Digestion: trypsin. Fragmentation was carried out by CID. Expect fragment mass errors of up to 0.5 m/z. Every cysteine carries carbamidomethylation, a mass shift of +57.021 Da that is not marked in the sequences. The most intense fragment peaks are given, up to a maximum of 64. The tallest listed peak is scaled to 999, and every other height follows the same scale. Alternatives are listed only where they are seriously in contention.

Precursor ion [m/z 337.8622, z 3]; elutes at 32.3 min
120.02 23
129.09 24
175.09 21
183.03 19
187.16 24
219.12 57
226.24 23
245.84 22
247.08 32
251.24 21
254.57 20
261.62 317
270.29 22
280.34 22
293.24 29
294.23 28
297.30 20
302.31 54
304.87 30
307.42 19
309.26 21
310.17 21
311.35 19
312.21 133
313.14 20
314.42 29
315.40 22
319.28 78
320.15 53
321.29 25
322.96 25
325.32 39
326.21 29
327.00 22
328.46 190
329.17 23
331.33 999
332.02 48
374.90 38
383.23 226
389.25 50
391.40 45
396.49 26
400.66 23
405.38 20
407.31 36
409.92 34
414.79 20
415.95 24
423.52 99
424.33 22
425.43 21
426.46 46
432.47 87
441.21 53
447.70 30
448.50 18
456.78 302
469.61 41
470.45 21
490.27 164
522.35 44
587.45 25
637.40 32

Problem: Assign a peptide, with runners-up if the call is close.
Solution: VFKDPIHR [almost certain, 99%]

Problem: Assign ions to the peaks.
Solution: 120.02 [F immonium], 175.09 [y1], 219.12 [a2], 247.08 [b2], 261.62 [y4(2+)], 312.21 [y2], 383.23 [y6(2+)], 456.78 [y7(2+)], 490.27 [b4], 522.35 [y4], 637.40 [y5]

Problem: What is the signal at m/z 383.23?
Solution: m/z 383.23 is identified as y6(2+), representing the last 6 residues (KDPIHR), charge 2+.

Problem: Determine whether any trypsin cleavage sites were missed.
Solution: 1: after K3.

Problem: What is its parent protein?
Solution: Uncharacterized protein (NWMN_0575, A0A0H3K6J3), residues 15 to 22.